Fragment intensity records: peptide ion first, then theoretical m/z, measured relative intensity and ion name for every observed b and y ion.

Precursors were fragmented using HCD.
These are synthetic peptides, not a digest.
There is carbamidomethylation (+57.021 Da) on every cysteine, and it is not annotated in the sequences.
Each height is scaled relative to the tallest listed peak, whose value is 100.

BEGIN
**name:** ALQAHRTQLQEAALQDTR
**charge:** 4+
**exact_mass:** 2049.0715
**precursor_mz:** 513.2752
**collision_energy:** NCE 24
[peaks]
175.119 -> 1.6 (y_1)
185.128 -> 2.5 (b_2)
260.130 -> 6.1 (y_4^2+)
276.167 -> 14.8 (y_2)
313.187 -> 0.8 (b_3)
316.672 -> 13.0 (y_5^2+)
352.190 -> 1.1 (y_6^2+)
383.216 -> 1.3 (b_10^3+)
384.224 -> 0.5 (b_4)
391.194 -> 21.1 (y_3)
426.230 -> 6.5 (b_11^3+)
449.909 -> 4.7 (b_12^3+)
453.749 -> 0.5 (b_8^2+)
473.588 -> 2.4 (b_13^3+)
510.291 -> 3.2 (b_9^2+)
511.283 -> 1.3 (b_14^3+)
519.252 -> 54.6 (y_4)
556.292 -> 0.8 (y_14^3+)
574.320 -> 9.9 (b_10^2+)
592.311 -> 0.5 (b_16^3+)
632.336 -> 18.1 (y_5)
638.841 -> 41.6 (b_11^2+)
660.352 -> 2.4 (y_17^3+)
674.360 -> 51.6 (b_12^2+)
687.355 -> 0.5 (y_12^2+)
703.373 -> 10.8 (y_6)
709.879 -> 100.0 (b_13^2+)
766.421 -> 10.2 (b_14^2+)
774.410 -> 0.9 (y_7)
830.450 -> 0.7 (b_15^2+)
903.453 -> 0.6 (y_8)
1019.574 -> 0.7 (b_9)
END

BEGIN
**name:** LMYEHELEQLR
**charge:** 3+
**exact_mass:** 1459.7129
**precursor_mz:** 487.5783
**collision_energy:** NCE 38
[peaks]
175.119 -> 100.0 (y_1)
245.132 -> 4.7 (b_2)
288.203 -> 14.3 (y_2)
416.262 -> 23.2 (y_3)
462.749 -> 75.0 (y_7^2+)
545.304 -> 30.8 (y_4)
608.801 -> 13.2 (y_9^2+)
658.388 -> 74.0 (y_5)
674.322 -> 8.5 (y_10^2+)
787.431 -> 84.4 (y_6)
924.490 -> 44.2 (y_7)
1053.532 -> 13.6 (y_8)
END

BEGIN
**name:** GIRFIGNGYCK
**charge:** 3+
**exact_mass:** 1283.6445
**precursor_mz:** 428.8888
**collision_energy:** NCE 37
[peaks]
147.113 -> 19.6 (y_1)
164.111 -> 3.8 (b_3^2+)
171.113 -> 7.7 (b_2)
235.607 -> 1.8 (y_3^2+)
237.645 -> 0.6 (b_4^2+)
264.118 -> 0.7 (y_4^2+)
307.143 -> 100.0 (y_2)
327.214 -> 82.2 (b_3)
470.207 -> 11.6 (y_3)
474.282 -> 36.8 (b_4)
527.228 -> 24.4 (y_4)
557.777 -> 1.3 (y_9^2+)
569.777 -> 0.9 (b_10^2+)
587.366 -> 6.9 (b_5)
641.271 -> 6.4 (y_5)
644.388 -> 19.3 (b_6)
698.293 -> 9.9 (y_6)
758.431 -> 2.2 (b_7)
811.377 -> 0.6 (y_7)
815.452 -> 1.3 (b_8)
END

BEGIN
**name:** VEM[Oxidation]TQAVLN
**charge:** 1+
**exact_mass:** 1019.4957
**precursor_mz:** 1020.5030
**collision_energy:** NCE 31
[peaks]
229.118 -> 19.8 (b_2)
246.145 -> 9.3 (y_2)
345.213 -> 2.8 (y_3)
376.154 -> 59.3 (b_3)
477.201 -> 27.2 (b_4)
544.309 -> 2.8 (y_5)
605.260 -> 34.1 (b_5)
676.297 -> 100.0 (b_6)
775.365 -> 20.4 (b_7)
END

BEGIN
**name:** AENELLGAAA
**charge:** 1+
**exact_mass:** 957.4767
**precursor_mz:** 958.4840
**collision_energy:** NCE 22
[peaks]
161.092 -> 0.2 (y_2)
201.087 -> 0.5 (b_2)
289.151 -> 0.4 (y_4)
315.130 -> 1.6 (b_3)
402.235 -> 13.7 (y_5)
444.173 -> 7.9 (b_4)
515.319 -> 7.7 (y_6)
557.257 -> 30.2 (b_5)
644.361 -> 1.7 (y_7)
670.341 -> 54.4 (b_6)
727.362 -> 22.9 (b_7)
758.404 -> 2.3 (y_8)
798.399 -> 100.0 (b_8)
869.436 -> 90.4 (b_9)
END

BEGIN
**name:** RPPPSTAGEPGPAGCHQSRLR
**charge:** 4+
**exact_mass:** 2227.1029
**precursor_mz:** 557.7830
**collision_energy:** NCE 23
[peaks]
254.161 -> 4.4 (b_2)
354.195 -> 1.7 (b_7^2+)
382.706 -> 9.1 (b_8^2+)
394.537 -> 3.2 (y_10^3+)
445.895 -> 70.5 (y_12^3+)
447.227 -> 21.8 (b_9^2+)
507.257 -> 2.3 (y_8^2+)
507.916 -> 1.2 (y_14^3+)
524.265 -> 1.6 (b_11^2+)
531.595 -> 1.7 (y_15^3+)
591.301 -> 7.8 (y_10^2+)
619.812 -> 8.4 (y_11^2+)
636.346 -> 4.6 (b_6)
658.990 -> 1.6 (y_19^3+)
668.339 -> 100.0 (y_12^2+)
685.338 -> 2.9 (b_20^3+)
707.383 -> 8.5 (b_7)
732.860 -> 2.8 (y_13^2+)
761.371 -> 11.8 (y_14^2+)
764.405 -> 10.7 (b_8)
796.889 -> 1.7 (y_15^2+)
893.448 -> 19.6 (b_9)
END

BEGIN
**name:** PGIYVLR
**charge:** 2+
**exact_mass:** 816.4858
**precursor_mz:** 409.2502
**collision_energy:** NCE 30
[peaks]
155.081 -> 43.0 (b_2)
175.119 -> 11.1 (y_1)
268.166 -> 11.8 (b_3)
288.203 -> 4.4 (y_2)
332.213 -> 0.4 (y_5^2+)
387.271 -> 13.1 (y_3)
431.229 -> 2.9 (b_4)
530.297 -> 1.2 (b_5)
550.335 -> 58.0 (y_4)
643.381 -> 0.4 (b_6)
663.419 -> 27.9 (y_5)
720.440 -> 100.0 (y_6)
END